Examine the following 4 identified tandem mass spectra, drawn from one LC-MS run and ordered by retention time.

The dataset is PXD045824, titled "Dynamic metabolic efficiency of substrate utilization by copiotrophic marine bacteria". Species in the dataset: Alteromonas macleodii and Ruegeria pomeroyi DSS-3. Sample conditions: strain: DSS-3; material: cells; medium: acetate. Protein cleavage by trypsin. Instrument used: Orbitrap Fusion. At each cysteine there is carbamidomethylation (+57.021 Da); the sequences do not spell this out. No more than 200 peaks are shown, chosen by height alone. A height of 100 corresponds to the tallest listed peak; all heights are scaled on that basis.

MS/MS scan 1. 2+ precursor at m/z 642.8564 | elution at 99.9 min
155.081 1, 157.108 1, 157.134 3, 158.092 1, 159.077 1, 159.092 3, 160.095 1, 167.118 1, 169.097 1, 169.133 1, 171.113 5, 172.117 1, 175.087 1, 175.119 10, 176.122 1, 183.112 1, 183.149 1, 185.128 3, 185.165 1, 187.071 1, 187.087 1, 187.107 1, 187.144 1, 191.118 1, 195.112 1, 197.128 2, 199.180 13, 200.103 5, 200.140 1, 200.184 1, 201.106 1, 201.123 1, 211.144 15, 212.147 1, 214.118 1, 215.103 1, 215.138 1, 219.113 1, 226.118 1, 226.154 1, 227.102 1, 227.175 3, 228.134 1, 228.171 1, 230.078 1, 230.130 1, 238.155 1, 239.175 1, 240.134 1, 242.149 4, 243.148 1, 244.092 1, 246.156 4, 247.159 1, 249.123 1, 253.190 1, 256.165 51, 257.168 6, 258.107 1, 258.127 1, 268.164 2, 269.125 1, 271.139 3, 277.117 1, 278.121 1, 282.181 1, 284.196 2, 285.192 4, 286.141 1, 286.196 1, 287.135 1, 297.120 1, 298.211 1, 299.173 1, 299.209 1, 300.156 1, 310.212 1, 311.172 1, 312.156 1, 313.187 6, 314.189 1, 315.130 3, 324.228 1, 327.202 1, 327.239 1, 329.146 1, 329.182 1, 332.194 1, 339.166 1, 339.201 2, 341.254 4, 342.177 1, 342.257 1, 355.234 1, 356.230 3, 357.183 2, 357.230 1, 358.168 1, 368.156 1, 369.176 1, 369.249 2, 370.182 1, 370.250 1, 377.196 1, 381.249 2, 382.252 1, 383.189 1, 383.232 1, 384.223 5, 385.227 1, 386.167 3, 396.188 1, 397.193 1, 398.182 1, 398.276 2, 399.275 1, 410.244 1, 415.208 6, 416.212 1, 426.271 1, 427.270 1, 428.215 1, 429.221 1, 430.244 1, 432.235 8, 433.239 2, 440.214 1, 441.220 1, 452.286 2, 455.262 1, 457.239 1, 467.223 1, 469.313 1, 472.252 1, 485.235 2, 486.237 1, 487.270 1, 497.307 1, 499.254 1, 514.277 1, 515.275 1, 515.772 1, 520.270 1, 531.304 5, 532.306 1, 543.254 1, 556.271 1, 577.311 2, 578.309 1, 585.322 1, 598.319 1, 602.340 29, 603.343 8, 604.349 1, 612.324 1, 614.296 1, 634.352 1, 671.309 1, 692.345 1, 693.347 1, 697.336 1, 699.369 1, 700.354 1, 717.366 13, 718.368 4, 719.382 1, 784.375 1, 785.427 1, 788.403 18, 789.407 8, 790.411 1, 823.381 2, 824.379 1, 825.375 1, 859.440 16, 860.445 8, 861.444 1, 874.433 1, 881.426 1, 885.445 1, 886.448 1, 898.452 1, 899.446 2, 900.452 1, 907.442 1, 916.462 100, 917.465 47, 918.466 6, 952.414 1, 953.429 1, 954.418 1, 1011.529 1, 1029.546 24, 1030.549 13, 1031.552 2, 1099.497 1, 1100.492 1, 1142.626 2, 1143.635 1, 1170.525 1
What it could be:
  AALIGAADAVWAR: 99%
Ions assigned:
175.119 → y1
246.156 → y2
432.235 → y3
531.304 → y4
602.340 → y5
717.366 → y6
788.403 → y7
859.440 → y8
916.462 → y9
1029.546 → y10
1142.626 → y11
256.165 → b3
369.249 → b4
426.271 → b5
497.307 → b6
157.108 → y1-H2O
158.092 → y1-NH3
415.208 → y3-NH3
514.277 → y4-NH3
898.452 → y9-H2O
1011.529 → y10-H2O
238.155 → b3-H2O
228.171 → a3
341.254 → a4
398.276 → a5
469.313 → a6
159.077 → int. AD-CO
171.113 → int. IG
187.071 → int. AD
199.180 → int. LI-CO
200.103 → int. GAA
227.175 → int. LI
242.149 → int. IGA
258.107 → int. AAD
284.196 → int. LIG
286.141 → int. DAV
298.211 → int. ALI
313.187 → int. IGAA
315.130 → int. GAAD
329.146 → int. AADA
355.234 → int. ALIG
159.092 → imm W
160.095 → imm W isotope
172.117 → int. IG isotope
176.122 → y1 isotope
200.184 → int. LI-CO isotope
201.106 → int. GAA isotope
247.159 → y2 isotope
257.168 → b3 isotope
314.189 → int. IGAA isotope
342.257 → a4 isotope
370.250 → b4 isotope
416.212 → y3-NH3 isotope
427.270 → b5 isotope
433.239 → y3 isotope
532.306 → y4 isotope
603.343 → y5 isotope
604.349 → y5 2nd isotope
718.368 → y6 isotope
789.407 → y7 isotope
790.411 → y7 2nd isotope
860.445 → y8 isotope
861.444 → y8 2nd isotope
917.465 → y9 isotope
918.466 → y9 2nd isotope
1030.549 → y10 isotope
1031.552 → y10 2nd isotope
1143.635 → y11 isotope
Further peaks fit a co-eluting peptide: LAFEMDTVMAR (2+), giving b2 185.128, b3 332.194, y3 377.196, y5 577.311, y7 823.381, y9 1099.497, y10 1170.525

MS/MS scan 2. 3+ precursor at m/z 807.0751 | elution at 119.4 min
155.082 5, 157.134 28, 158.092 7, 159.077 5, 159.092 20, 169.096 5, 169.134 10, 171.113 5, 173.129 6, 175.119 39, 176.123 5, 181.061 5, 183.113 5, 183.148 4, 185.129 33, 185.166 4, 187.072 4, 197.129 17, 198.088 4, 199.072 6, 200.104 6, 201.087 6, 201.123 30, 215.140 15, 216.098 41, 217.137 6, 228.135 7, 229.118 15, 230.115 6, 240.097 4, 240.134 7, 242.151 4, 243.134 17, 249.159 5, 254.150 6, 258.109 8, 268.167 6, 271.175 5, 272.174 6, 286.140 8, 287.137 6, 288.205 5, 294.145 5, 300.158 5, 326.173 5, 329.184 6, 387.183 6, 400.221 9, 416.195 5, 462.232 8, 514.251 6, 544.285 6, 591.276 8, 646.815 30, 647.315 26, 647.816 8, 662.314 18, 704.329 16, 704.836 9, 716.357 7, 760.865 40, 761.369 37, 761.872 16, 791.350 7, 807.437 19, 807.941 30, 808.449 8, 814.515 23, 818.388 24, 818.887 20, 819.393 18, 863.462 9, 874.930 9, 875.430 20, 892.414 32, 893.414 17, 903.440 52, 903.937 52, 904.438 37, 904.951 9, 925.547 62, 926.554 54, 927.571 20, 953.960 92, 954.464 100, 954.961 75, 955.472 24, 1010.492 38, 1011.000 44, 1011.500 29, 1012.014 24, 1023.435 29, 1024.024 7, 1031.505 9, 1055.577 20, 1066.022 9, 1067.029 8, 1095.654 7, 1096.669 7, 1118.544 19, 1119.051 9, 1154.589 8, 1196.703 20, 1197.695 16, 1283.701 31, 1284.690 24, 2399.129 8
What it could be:
  LASQLTGLDIDIMTEAEESARR: 90%
Ions assigned:
175.119 → y1
646.815 → y11++
704.329 → y12++
760.865 → y13++
818.388 → y14++
874.930 → y15++
903.440 → y16++
953.960 → y17++
1010.492 → y18++
185.129 → b2
400.221 → b4
158.092 → y1-NH3
1066.022 → y19-NH3++
254.150 → b3-H2O
157.134 → a2
286.140 → int. GLD
287.137 → int. ASQ
329.184 → int. SQL
176.123 → y1 isotope
647.315 → y11++ isotope
647.816 → y11++ 2nd isotope
704.836 → y12++ isotope
761.369 → y13++ isotope
761.872 → y13++ 2nd isotope
818.887 → y14++ isotope
819.393 → y14++ 2nd isotope
903.937 → y16++ isotope
904.438 → y16++ 2nd isotope
954.464 → y17++ isotope
954.961 → y17++ 2nd isotope
1011.000 → y18++ isotope
1011.500 → y18++ 2nd isotope

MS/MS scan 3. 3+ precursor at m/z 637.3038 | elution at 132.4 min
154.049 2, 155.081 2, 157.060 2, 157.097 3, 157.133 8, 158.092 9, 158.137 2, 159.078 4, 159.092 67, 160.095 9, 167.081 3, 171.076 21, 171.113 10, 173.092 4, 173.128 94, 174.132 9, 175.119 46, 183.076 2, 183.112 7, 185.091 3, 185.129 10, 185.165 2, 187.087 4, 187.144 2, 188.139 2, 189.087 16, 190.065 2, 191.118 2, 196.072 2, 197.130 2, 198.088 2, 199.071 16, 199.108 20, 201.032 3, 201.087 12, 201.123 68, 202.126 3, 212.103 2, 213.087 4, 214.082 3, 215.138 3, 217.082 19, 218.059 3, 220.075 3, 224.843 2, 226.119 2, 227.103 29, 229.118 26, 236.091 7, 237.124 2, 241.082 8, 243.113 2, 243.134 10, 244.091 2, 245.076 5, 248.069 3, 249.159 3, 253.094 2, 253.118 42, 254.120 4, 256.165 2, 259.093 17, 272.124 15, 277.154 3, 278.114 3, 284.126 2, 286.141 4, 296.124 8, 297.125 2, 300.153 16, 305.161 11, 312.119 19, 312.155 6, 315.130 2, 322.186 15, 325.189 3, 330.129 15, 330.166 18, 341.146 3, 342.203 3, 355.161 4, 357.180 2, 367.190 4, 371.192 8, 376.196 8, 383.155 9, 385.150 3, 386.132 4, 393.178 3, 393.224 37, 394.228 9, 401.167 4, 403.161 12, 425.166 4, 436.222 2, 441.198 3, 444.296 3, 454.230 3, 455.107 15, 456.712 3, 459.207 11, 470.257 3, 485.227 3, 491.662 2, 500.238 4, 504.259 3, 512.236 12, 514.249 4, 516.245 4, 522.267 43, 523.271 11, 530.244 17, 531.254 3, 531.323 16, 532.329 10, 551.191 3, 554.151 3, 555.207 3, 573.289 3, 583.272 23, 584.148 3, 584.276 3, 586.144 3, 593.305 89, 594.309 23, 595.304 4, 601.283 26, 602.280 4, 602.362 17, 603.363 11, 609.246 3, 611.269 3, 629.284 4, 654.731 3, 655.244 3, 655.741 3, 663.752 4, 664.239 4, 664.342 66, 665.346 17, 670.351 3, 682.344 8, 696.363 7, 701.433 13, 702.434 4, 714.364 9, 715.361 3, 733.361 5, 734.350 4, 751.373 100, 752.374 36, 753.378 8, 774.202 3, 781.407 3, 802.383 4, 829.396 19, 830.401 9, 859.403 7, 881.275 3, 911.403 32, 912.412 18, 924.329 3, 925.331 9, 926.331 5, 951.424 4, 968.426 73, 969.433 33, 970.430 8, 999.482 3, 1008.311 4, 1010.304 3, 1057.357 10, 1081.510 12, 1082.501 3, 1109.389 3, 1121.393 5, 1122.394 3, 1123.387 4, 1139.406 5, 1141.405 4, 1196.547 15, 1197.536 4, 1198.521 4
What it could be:
  SLEEAALDLGCSAAEAFR: 99%
Ions assigned:
175.119 → y1
322.186 → y2
393.224 → y3
522.267 → y4
593.305 → y5
664.342 → y6
751.373 → y7
911.403 → y8
968.426 → y9
1081.510 → y10
1196.547 → y11
201.123 → b2
330.166 → b3
459.207 → b4
530.244 → b5
601.283 → b6
714.364 → b7
829.396 → b8
158.092 → y1-NH3
305.161 → y2-NH3
504.259 → y4-H2O
733.361 → y7-H2O
734.350 → y7-NH3
183.112 → b2-H2O
312.155 → b3-H2O
441.198 → b4-H2O
512.236 → b5-H2O
583.272 → b6-H2O
696.363 → b7-H2O
173.128 → a2
573.289 → a6
157.133 → int. AL-CO
159.078 → int. SA
171.113 → int. LG
173.092 → int. EA-CO
183.076 → int. EA-H2O
185.129 → int. AL
190.065 → int. GC-CO
201.087 → int. EA
215.138 → int. LE-CO
218.059 → int. GC
220.075 → int. CS-CO
229.118 → int. LD
241.082 → int. EE-H2O
243.134 → int. LE
248.069 → int. CS
256.165 → int. AAL
259.093 → int. EE
272.124 → int. EAA
286.141 → int. DLG
300.153 → int. ALD
312.119 → int. EEA-H2O
330.129 → int. EEA
342.203 → int. LDL
371.192 → int. AALD
401.167 → int. EEAA
158.137 → int. AL-CO isotope
174.132 → a2 isotope
202.126 → b2 isotope
394.228 → y3 isotope
523.271 → y4 isotope
584.276 → b6-H2O isotope
594.309 → y5 isotope
665.346 → y6 isotope
715.361 → b7 isotope
752.374 → y7 isotope
753.378 → y7 2nd isotope
830.401 → b8 isotope
912.412 → y8 isotope
969.433 → y9 isotope
970.430 → y9 2nd isotope

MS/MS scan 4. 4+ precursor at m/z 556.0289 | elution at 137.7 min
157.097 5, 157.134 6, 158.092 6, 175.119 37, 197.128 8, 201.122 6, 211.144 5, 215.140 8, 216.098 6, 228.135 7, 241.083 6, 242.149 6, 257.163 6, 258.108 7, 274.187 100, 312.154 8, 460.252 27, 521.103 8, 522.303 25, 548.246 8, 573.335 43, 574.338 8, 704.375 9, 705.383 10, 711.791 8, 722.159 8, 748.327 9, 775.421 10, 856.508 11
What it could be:
  FGSGAQAELQEISQAMLADVR: 90%
Ions assigned:
175.119 → y1
274.187 → y2
460.252 → y4
573.335 → y5
704.375 → y6
548.246 → b6
748.327 → b8
158.092 → y1-NH3
257.163 → y2-NH3
201.122 → int. IS
216.098 → int. SQ
242.149 → int. LQ
258.108 → int. QE
574.338 → y5 isotope